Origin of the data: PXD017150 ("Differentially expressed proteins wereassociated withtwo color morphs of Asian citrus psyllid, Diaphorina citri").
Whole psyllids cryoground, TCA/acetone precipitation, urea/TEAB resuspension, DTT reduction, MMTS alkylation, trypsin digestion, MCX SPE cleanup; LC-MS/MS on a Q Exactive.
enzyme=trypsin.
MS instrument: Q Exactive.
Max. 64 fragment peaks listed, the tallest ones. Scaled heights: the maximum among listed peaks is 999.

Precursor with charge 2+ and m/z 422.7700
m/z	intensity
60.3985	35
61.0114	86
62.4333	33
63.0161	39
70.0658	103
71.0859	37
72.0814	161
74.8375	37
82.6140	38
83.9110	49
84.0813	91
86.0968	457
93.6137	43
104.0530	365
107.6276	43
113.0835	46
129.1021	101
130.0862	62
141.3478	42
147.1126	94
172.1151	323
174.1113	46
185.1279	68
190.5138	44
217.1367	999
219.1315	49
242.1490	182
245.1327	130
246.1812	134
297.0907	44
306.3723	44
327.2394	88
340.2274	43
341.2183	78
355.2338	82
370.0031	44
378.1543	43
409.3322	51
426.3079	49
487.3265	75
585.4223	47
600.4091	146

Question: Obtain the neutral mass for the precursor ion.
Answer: The m/z less the proton mass (1.00728), all multiplied by 2, is 843.525 Da.

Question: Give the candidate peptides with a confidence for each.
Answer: MILAGLVK
Reliability: 0.90
Runners-up: -

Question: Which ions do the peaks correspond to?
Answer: 72.0814 (V immonium), 84.0813 (K-NH3 immonium), 86.0968 (L/I immonium), 104.0530 (M immonium), 129.1021 (y1-H2O+), 130.0862 (y1-NH3+), 147.1126 (y1+), 185.1279 (internal LA), 217.1367 (a2+), 242.1490 (internal LAG), 245.1327 (b2+), 246.1812 (y2+), 341.2183 (internal AGLV), 355.2338 (internal ILAG), 487.3265 (y5+), 600.4091 (y6+)

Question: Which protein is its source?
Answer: Keratin-associated protein 5-4-like (LOC113470498, A0A3Q0J8M7), residues 53 to 60.

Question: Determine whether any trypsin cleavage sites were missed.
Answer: No missed sites.